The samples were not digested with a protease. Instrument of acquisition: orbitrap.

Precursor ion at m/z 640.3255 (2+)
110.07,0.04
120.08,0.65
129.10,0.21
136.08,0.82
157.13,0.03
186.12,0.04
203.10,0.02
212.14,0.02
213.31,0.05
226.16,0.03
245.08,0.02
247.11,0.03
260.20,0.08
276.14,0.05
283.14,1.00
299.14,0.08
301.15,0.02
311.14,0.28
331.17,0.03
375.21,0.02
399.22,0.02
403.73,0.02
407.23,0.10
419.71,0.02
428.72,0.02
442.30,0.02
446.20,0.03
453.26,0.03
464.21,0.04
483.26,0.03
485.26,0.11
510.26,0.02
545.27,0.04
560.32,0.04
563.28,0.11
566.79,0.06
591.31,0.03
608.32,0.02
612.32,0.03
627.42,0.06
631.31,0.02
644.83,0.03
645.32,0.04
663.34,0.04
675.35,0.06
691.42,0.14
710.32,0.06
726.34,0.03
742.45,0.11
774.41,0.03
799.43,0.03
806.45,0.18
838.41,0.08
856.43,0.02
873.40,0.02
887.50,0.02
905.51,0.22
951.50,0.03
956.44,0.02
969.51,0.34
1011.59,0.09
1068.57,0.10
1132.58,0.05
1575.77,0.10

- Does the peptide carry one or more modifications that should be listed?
  Yep: oxidation on M8.

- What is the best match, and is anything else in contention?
  - FYYDGKVM[Oxidation]KL	confident, 99%

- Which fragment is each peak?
  * 120.08 = Imm-F
* 136.08 = Imm-Y
* 186.12 = internal-GK
* 247.11 = internal-VM[Oxidation]
* 260.20 = y(2)
* 276.14 = internal-M[Oxidation]K
* 283.14 = a(2)
* 301.15 = internal-DGK
* 311.14 = b(2)
* 375.21 = internal-KVM[Oxidation]
* 403.73 = y(7)(2+)
* 407.23 = y(3)
* 442.30 = y(4)-64
* 453.26 = y(8)-64(2+)
* 464.21 = internal-YDGK
* 485.26 = y(8)(2+)
* 566.79 = y(9)(2+)
* 608.32 = prec-64(2+)
* 627.42 = y(6)-64
* 691.42 = y(6)
* 742.45 = y(7)-64
* 806.45 = y(7)
* 905.51 = y(8)-64
* 951.50 = y(8)-18
* 969.51 = y(8)
* 1068.57 = y(9)-64
* 1132.58 = y(9)

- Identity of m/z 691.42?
  Assignment for m/z 691.42: y(6), i.e. the last 6 residues (GKVMKL), charge 1+.

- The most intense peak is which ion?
  The ion at m/z 283.14 is a(2), corresponding to the first 2 residues (FY), charge 1+, minus CO.

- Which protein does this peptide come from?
  DNA topoisomerase 1 (TOP1, P11387), residues 240 to 249.

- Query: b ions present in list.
  b2.